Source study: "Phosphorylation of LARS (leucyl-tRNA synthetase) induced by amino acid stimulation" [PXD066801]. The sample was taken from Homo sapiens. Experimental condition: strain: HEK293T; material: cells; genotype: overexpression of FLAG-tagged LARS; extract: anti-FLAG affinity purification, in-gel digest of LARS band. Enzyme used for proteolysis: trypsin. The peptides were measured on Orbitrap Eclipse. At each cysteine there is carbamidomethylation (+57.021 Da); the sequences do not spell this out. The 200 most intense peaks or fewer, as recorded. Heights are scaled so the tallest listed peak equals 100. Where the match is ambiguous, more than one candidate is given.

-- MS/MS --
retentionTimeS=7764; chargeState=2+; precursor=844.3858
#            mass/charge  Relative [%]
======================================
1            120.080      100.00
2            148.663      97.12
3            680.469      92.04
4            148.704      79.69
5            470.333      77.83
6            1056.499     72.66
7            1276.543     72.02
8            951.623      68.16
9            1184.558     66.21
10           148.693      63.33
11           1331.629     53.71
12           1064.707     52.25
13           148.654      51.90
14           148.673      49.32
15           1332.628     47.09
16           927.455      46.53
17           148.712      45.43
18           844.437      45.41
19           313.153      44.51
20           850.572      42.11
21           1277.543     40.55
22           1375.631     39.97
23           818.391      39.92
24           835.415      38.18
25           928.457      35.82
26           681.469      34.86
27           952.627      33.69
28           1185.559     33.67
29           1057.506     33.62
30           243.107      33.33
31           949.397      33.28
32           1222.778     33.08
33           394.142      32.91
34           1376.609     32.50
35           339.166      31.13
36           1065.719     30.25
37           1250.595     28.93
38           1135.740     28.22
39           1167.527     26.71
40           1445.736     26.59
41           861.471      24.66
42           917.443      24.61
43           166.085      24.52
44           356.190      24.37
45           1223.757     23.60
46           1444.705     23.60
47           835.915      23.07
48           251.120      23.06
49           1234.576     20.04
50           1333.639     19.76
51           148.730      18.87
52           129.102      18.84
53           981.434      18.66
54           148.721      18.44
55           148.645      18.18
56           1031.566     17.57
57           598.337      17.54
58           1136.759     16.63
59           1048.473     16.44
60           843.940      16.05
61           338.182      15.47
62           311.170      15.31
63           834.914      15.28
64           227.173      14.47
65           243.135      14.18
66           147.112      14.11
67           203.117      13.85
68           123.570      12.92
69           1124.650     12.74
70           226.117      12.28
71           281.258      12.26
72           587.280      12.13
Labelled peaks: 166.09 [y1] | 313.15 [y2] | 818.39 [b7] | 917.44 [b8] | 1276.54 [b11] | 1375.63 [b12] | 338.18 [a3] | 120.08 [imm(F)] | 1277.54 [b11 isotope]
Sequence: LHDTFGFVDEDVFF
Certainty: 85%
Other contenders: something unlisted [15%]
Theoretical neutral mass: 1686.7566 Da
Bond coverage: 5 of 13
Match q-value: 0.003
Measured neutral mass: 1686.757 Da
Order not fixed by the main ion series: L1-F7, D9-D11